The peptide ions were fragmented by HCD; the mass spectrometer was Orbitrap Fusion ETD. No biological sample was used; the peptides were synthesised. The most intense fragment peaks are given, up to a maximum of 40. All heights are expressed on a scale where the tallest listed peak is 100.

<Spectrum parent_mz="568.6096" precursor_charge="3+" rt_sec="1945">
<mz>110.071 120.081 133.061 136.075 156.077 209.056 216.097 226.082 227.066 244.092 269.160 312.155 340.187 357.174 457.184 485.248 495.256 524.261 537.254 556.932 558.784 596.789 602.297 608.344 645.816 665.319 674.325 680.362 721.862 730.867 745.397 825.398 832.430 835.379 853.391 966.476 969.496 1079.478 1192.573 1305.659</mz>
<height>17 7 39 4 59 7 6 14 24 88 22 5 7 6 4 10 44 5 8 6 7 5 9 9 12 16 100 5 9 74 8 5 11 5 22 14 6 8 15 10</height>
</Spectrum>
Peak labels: 156.077 y1; 269.160 y2; 495.256 y4; 608.344 y5; 745.397 y6; 832.430 y7; 969.496 y8; 485.248 y8 2+; 558.784 y9 2+; 602.297 y10 2+; 645.816 y11 2+; 674.325 y12 2+; 730.867 y13 2+; 244.092 b2; 357.174 b3; 665.319 y12-H2O 2+; 721.862 y13-H2O 2+; 226.082 b2-H2O; 227.066 b2-NH3; 216.097 a2; 340.187 LPE internal; 110.071 imm. H; 120.081 imm. F
Peptide candidates:
- DQLGSSFHSHLPELH [0.99]
PTMs: none | Calculated mass: 1702.8063 Da | Precursor error: +0.4 ppm | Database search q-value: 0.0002 | Observed mass: 1702.807 Da | Termini: one end was not made by the enzyme